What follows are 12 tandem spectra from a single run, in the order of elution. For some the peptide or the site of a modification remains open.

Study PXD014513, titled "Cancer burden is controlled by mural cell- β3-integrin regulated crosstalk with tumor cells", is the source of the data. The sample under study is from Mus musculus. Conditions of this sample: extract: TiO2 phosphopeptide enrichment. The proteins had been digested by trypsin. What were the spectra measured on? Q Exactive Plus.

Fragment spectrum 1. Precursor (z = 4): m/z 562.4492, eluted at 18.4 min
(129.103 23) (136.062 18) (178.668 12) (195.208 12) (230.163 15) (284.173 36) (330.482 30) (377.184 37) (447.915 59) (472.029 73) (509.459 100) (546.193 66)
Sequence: KDDSHS[Phospho]AEDS[Phospho]EDEKDDHK
Estimated probability: 20%
Runners-up: KDDS[Phospho]HSAEDS[Phospho]EDEKDDHK (20%); KDDS[Phospho]HS[Phospho]AEDSEDEKDDHK (15%)
Positional isomers that this scan does not fully resolve.
Precursor neutral mass: 2245.768 Da
Identified fragments for the first candidate: 377.184 [y6-H2O^2]; 284.173 [y2]; 129.103 [y1-H2O]

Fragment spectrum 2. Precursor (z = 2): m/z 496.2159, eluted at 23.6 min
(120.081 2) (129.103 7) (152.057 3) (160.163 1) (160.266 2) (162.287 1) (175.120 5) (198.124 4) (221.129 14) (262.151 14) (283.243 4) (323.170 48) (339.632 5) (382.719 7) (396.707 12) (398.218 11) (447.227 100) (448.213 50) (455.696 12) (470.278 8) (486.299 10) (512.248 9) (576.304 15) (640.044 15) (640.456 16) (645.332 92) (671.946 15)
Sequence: TFS[Phospho]KGESR
Estimated probability: 95%
Molecular formula: C38H63N12O17P
Precursor mass error: +0.1 ppm
Bonds covered: 4 of 7
From protein: SAM and SH3 domain-containing protein 1 (Sash1, P59808)
Position in protein: 346-353
Precursor neutral mass: 990.417 Da
Identified fragments: 447.227 [p-H3PO4^2]; 645.332 [y6-H3PO4]; 448.213 [y4]; 323.170 [y6-H3PO4^2]; 576.304 [y5]; 262.151 [y2]; 221.129 [a2]; 396.707 [y7-H3PO4^2]; 175.120 [y1]; 120.081 [immonium F]

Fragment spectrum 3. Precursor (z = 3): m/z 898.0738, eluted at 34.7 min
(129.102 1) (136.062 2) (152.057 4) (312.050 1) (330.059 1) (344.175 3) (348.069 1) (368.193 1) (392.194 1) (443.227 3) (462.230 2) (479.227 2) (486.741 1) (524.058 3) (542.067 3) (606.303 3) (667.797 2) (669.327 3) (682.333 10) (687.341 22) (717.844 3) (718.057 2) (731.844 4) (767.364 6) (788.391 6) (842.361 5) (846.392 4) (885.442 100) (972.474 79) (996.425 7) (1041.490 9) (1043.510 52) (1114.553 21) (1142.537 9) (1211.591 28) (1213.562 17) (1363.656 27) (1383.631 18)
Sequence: AKPAAQSEEETATS[Phospho]PAASPTPQSAER
Estimated probability: 80%
Runners-up: AKPAAQSEEETAT[Phospho]SPAASPTPQSAER (10%)
Positional isomers that this scan does not fully resolve.
From protein: Eukaryotic translation initiation factor 3 subunit B (Eif3b, Q8JZQ9)
Position in protein: 62-87
Precursor neutral mass: 2691.200 Da
Identified fragments for the first candidate: 885.442 [y8]; 972.474 [y9]; 1043.510 [y10]; 1211.591 [y12]; 687.341 [y6]; 1114.553 [y11]; 1383.631 [b14-H3PO4]; 1213.562 [b12]; 1041.490 [b10]; 1142.537 [b11]; 788.391 [y7]; 669.327 [y6-H2O]; 606.303 [y12^2]; 344.175 [y6^2]; 443.227 [y8^2]; 462.230 [y4]; 486.741 [y9^2]; 368.193 [internal PAAQ]

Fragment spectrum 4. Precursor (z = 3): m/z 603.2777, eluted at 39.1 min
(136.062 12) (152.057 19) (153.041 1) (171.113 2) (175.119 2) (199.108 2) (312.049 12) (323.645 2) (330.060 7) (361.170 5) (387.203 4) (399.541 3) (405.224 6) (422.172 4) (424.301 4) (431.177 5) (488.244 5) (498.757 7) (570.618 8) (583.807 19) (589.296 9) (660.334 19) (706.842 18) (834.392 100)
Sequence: TPVAS[Phospho]THSISSATTPDR
Estimated probability: 60%
Runners-up: TPVAST[Phospho]HSISSATTPDR (20%); TPVASTHS[Phospho]ISSATTPDR (15%)
Positional isomers that this scan does not fully resolve.
From protein: MAP/microtubule affinity-regulating kinase 3 (Mark3, Q03141)
Position in protein: 536-552
Precursor neutral mass: 1806.811 Da
Identified fragments for the first candidate: 834.392 [y8]; 660.334 [y6]; 706.842 [y14-H3PO4^2]; 589.296 [y5]; 570.618 [p-H3PO4^3]; 488.244 [y4]; 431.177 [b8^2]; 361.170 [internal SATT]; 387.203 [y3]; 422.172 [b8-H2O^2]; 199.108 [b2]; 175.119 [y1]; 171.113 [a2]

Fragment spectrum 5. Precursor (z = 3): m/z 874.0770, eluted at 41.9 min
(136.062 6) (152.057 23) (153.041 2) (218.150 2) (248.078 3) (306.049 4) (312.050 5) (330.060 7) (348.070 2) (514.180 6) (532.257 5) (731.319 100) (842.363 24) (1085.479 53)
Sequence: KKEGVILTNENAAS[Phospho]PEQPGDEDAK
Estimated probability: 55%
Precursor neutral mass: 2619.209 Da
Identified fragments: 731.319 [y7]; 1085.479 [y10]; 842.363 [y8-NH3]; 514.180 [internal PGDED]; 218.150 [y2]

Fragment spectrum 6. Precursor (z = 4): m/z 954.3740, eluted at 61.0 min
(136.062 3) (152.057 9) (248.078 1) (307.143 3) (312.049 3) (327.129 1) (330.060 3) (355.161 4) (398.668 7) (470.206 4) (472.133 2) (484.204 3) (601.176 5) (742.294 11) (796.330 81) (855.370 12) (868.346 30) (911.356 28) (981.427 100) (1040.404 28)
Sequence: GSAPHSESDIPEQEEEILGS[Phospho]DDDEQEDPNDYC[Carbamidomethyl]K
Estimated probability: 60%
Precursor neutral mass: 3813.467 Da
Identified fragments: 981.427 [b10]; 796.330 [y6]; 868.346 [b9]; 1040.404 [y8]; 911.356 [y7]; 742.294 [internal PEQEEE]; 398.668 [y6^2]; 355.161 [internal PEQ]; 470.206 [y3]; 484.204 [internal PEQE]; 307.143 [y2]; 327.129 [internal DPN]

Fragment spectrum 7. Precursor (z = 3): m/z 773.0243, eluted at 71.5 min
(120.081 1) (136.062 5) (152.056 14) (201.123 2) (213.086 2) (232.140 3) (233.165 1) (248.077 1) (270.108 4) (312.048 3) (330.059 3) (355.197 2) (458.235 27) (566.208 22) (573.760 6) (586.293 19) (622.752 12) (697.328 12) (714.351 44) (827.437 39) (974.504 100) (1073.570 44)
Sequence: DPGLS[Phospho]QSHNDLVFLQQPEGR
Estimated probability: 60%
Runners-up: DPGLSQS[Phospho]HNDLVFLQQPEGR (40%)
Positional isomers that this scan does not fully resolve.
From protein: C2 domain-containing protein 2 (C2cd2, E9Q3C1)
Position in protein: 643-662
Precursor neutral mass: 2316.051 Da
Identified fragments for the first candidate: 974.504 [y8]; 714.351 [y6]; 1073.570 [y9]; 827.437 [y7]; 458.235 [y4]; 566.208 [b10^2]; 586.293 [y5]; 697.328 [y6-NH3]; 622.752 [b11^2]; 573.760 [b11-H3PO4^2]; 270.108 [b3]; 232.140 [y2]; 213.086 [b2]; 120.081 [immonium F]

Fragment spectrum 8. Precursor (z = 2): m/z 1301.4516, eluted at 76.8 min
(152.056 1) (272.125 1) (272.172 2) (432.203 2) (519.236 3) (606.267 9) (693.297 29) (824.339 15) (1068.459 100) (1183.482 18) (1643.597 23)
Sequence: GVDFES[Phospho]DEDDDDDPFMSSSC[Carbamidomethyl]PR
Estimated probability: 90%
Molecular formula: C101H145N26O49PS2
Precursor mass error: +2.1 ppm
Bonds covered: 10 of 21
From protein: Double-strand break repair protein MRE11 (Mre11, Q61216)
Position in protein: 681-702
Precursor neutral mass: 2600.889 Da
Identified fragments: 1068.459 [y9]; 693.297 [y6]; 1643.597 [y14]; 1183.482 [y10]; 824.339 [y7]; 606.267 [y5]; 519.236 [y4]; 432.203 [y3]; 272.172 [y2]; 272.125 [b3]

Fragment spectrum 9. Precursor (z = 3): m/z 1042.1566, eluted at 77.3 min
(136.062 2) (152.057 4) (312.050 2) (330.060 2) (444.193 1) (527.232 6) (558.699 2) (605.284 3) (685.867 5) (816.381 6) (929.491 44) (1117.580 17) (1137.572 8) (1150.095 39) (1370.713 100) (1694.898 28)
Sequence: NS[Phospho]PM[Oxidation]AQTPPC[Carbamidomethyl]HLPNIPGVTSPGALIEDSK
Estimated probability: 45%
Runners-up: NSPM[Oxidation]AQT[Phospho]PPC[Carbamidomethyl]HLPNIPGVTSPGALIEDSK (15%)
Positional isomers that this scan does not fully resolve.
Precursor neutral mass: 3123.448 Da
Identified fragments for the first candidate: 1370.713 [y14]; 929.491 [y9]; 1150.095 [y22^2]; 1694.898 [y17]; 1117.580 [y11]; 685.867 [y14^2]; 605.284 [internal PPC[Carbamidomethyl]HL]; 444.193 [internal PM[Oxidation]AQ]

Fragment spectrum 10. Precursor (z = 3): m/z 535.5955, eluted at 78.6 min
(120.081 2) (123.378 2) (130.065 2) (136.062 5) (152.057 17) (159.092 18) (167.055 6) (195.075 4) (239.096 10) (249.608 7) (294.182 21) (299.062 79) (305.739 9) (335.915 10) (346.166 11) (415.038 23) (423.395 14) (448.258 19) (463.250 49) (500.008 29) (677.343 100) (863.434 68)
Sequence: S[Phospho]PALPPVWDVSASAK
Estimated probability: 90%
Molecular formula: C70H110N17O24P
Precursor mass error: -0.0 ppm
Bonds covered: 3 of 14
From protein: Homeobox protein DLX-6 (Dlx6, P70397)
Position in protein: 130-144
Precursor neutral mass: 1603.765 Da
Identified fragments: 677.343 [y7]; 863.434 [y8]; 463.250 [y5]; 294.182 [internal PPV]; 448.258 [b5-H3PO4]; 159.092 [immonium W]

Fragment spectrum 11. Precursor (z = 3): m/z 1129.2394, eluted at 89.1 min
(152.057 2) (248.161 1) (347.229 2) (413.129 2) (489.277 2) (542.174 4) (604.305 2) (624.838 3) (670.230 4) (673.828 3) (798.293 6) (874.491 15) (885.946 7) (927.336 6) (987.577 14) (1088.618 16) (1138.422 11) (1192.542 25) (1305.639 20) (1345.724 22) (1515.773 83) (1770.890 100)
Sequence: RPLSAS[Phospho]LGQLNEVGLPSAPILSDESAVDLSNR
Estimated probability: 30%
Runners-up: RPLS[Phospho]ASLGQLNEVGLPSAPILSDESAVDLSNR (30%)
Positional isomers that this scan does not fully resolve.
Precursor neutral mass: 3384.696 Da
Identified fragments for the first candidate: 1770.890 [y17]; 1515.773 [y14]; 1192.542 [y11]; 1305.639 [y12]; 885.946 [y17^2]; 624.838 [b12-H3PO4^2]; 673.828 [b12^2]; 489.277 [y4]; 604.305 [y5]

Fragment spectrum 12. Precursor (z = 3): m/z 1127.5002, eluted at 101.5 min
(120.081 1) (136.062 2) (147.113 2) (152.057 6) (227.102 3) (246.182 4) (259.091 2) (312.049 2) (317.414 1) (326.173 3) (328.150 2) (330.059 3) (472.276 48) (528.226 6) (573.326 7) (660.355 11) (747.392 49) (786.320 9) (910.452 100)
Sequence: IGFPETAEEELEEIASENS[Phospho]DSIYSSTPEVK
Estimated probability: 20%
Runners-up: IGFPETAEEELEEIAS[Phospho]ENSDSIYSSTPEVK (15%); IGFPETAEEELEEIASENSDS[Phospho]IYSSTPEVK (15%); IGFPET[Phospho]AEEELEEIASENSDSIYSSTPEVK (10%)
Positional isomers that this scan does not fully resolve.
Precursor neutral mass: 3379.479 Da
Identified fragments for the first candidate: 910.452 [y8]; 747.392 [y7]; 472.276 [y4]; 660.355 [y6]; 573.326 [y5]; 528.226 [internal PETAE]; 246.182 [y2]; 227.102 [internal PE]; 326.173 [internal PEV]; 259.091 [internal EE]; 328.150 [internal PET]; 147.113 [y1]; 120.081 [immonium F]